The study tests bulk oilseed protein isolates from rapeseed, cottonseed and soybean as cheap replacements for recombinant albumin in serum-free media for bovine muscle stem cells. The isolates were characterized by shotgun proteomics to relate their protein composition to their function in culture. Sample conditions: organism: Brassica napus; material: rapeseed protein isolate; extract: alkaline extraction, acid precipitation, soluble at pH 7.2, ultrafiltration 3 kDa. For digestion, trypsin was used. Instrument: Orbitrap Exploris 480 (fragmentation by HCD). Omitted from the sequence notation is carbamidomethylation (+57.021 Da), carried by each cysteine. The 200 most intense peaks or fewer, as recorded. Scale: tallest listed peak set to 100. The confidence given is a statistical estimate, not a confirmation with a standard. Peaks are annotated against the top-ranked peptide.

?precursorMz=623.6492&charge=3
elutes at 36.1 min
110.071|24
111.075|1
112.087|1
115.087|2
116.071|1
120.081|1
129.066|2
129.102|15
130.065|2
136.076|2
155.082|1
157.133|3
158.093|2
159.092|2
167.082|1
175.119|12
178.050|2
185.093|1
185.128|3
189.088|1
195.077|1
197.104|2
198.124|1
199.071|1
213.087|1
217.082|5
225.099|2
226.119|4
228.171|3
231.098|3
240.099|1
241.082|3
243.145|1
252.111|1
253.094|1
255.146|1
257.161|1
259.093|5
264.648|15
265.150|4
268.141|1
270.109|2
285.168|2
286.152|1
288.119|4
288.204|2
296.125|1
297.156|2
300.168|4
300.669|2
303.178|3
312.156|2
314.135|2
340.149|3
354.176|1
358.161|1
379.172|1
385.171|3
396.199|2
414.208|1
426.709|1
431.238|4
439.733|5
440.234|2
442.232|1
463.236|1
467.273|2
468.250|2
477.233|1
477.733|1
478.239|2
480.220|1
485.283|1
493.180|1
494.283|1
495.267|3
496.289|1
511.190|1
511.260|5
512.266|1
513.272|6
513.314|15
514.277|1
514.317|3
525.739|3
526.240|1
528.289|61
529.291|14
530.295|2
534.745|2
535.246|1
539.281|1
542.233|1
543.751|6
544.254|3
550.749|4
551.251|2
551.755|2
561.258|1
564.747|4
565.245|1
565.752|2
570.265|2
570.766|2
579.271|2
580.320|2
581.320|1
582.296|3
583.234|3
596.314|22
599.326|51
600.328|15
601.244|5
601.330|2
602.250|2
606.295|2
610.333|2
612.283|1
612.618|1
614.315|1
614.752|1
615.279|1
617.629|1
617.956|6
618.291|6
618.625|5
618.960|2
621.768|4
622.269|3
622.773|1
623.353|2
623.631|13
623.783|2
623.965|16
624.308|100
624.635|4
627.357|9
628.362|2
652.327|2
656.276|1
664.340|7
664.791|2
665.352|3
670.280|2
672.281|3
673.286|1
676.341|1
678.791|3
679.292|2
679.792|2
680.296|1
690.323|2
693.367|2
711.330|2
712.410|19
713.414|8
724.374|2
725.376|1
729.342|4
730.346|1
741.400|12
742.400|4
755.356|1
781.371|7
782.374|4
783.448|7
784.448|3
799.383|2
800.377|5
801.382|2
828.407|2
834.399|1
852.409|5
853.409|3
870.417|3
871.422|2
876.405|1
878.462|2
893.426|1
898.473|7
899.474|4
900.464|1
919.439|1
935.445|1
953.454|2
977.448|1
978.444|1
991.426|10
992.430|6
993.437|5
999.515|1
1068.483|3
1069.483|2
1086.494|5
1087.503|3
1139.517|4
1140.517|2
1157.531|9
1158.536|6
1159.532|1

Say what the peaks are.
175.119  y1
303.178  y2
431.238  y3
528.289  y4
264.648  y4++
599.326  y5
300.168  y5++
712.410  y6
783.448  y7
898.473  y8
999.515  y9
259.093  b2
358.161  b3
799.383  b7
870.417  b8
1086.494  b10
543.751  b10++
1157.531  b11
579.271  b11++
158.093  y1-NH3
285.168  y2-H2O
286.152  y2-NH3
414.208  y3-NH3
511.260  y4-NH3
582.296  y5-NH3
241.082  b2-H2O
340.149  b3-H2O
468.250  b4-H2O
652.327  b6-H2O
781.371  b7-H2O
852.409  b8-H2O
426.709  b8-H2O++
953.454  b9-H2O
477.233  b9-H2O++
1068.483  b10-H2O
534.745  b10-H2O++
1139.517  b11-H2O
570.265  b11-H2O++
231.098  a2
157.133  internal AI-CO
167.082  internal PS-H2O
185.093  internal PS
185.128  internal AI
189.088  internal SE-CO
198.124  internal PQ-CO
199.071  internal SE-H2O
217.082  internal SE
226.119  internal PQ
228.171  internal VK
270.109  internal SEA-H2O
288.119  internal SEA
296.125  internal PSE-H2O
297.156  internal APQ
314.135  internal PSE
354.176  internal PQQ
385.171  internal PSEA
442.232  internal KPSE
601.244  internal PSEATD
112.087  immonium R-NH3
265.150  y4++ isotope
300.669  y5++ isotope
477.733  b9-H2O++ isotope
512.266  y4-NH3 isotope
529.291  y4 isotope
530.295  y4 2nd isotope
535.246  b10-H2O++ isotope
544.254  b10++ isotope
570.766  b11-H2O++ isotope
600.328  y5 isotope
601.330  y5 2nd isotope
602.250  internal PSEATD isotope
713.414  y6 isotope
782.374  b7-H2O isotope
784.448  y7 isotope
853.409  b8-H2O isotope
871.422  b8 isotope
899.474  y8 isotope
1069.483  b10-H2O isotope
1087.503  b10 isotope
1140.517  b11-H2O isotope
1158.536  b11 isotope
1159.532  b11 2nd isotope

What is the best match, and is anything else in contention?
{"EEVKPSEATDAIAPQQR": "almost certain"}

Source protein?
Uncharacterized protein (HID58_063336, A0ABQ8A3Z2, Brassica napus), residues 39 to 55 (shared; other genes: 1).

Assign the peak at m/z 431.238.
Identity of m/z 431.238: y3 - the last 3 residues (QQR), charge 1+.